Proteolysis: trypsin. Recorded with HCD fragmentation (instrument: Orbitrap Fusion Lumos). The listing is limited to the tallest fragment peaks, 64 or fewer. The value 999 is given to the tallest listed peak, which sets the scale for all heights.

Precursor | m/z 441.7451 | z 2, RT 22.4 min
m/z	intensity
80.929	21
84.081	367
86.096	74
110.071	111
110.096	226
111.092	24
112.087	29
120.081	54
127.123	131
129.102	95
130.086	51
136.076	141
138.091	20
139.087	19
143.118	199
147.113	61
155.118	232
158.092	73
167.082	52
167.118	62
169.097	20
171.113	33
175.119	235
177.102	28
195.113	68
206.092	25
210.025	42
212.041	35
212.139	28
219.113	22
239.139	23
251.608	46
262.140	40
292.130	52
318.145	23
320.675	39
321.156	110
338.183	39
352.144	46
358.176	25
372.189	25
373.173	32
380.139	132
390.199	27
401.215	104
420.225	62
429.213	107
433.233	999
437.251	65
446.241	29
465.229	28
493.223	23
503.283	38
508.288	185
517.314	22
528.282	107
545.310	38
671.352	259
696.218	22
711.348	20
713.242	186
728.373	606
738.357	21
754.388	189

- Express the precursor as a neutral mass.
  That works out to 881.476 Da: (m/z − 1.00728) × 2.

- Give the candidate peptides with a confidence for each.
  (+26)-KGYAVYR (prob. 90%)

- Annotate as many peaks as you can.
  * 84.081 = immonium K-NH3
* 112.087 = immonium R-NH3
* 127.123 = a1
* 136.076 = immonium Y
* 143.118 = int AV-CO
* 155.118 = b1
* 158.092 = y1-NH3
* 171.113 = int AV
* 175.119 = y1
* 195.113 = b2-NH3
* 212.139 = b2
* 292.130 = int GYA
* 321.156 = y2-NH3
* 338.183 = y2
* 358.176 = b3-NH3
* 420.225 = y3-NH3
* 429.213 = b4-NH3
* 433.233 = precursor-NH3 2+
* 437.251 = y3
* 446.241 = b4
* 508.288 = y4
* 517.314 = a5
* 528.282 = b5-NH3
* 545.310 = b5
* 671.352 = y5
* 711.348 = y6-NH3
* 728.373 = y6

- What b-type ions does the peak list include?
  b1, b2, b4 and b5.

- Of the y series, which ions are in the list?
  y1, y2, y3, y4, y5 and y6.

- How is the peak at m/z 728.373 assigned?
  mz=728.373; ion=y6; description=the last 6 residues (GYAVYR), charge 1+